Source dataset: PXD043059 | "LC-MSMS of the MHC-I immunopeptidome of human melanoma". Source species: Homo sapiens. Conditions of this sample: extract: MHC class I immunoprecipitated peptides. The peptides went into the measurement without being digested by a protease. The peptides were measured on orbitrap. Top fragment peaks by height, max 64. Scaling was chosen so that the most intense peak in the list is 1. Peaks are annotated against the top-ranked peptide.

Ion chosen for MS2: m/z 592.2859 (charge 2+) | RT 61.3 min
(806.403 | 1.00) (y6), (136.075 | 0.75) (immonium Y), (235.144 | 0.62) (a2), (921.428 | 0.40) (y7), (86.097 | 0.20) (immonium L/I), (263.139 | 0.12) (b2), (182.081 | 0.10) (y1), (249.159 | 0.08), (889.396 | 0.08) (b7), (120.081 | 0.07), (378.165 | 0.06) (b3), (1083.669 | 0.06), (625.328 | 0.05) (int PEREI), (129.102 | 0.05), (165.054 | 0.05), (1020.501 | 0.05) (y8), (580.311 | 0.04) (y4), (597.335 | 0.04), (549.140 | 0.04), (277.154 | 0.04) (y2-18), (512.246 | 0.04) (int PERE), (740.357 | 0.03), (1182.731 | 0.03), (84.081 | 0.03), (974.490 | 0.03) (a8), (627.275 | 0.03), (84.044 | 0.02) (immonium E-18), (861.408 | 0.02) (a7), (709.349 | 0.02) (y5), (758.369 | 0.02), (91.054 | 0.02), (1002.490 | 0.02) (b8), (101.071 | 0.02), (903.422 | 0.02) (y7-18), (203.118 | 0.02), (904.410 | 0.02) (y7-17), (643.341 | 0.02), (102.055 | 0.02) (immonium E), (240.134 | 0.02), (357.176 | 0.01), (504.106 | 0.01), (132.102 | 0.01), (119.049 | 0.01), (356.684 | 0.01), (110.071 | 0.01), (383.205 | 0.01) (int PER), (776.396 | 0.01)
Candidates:
- YVDPEREIY (99%)
Modified residues: none; Molecular formula: C54H78N12O18; Calculated mass: 1182.5557 Da; Explained intensity: 84%; Cleavages seen: 7 of 8; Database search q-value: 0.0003; Order taken from the database: R6-E7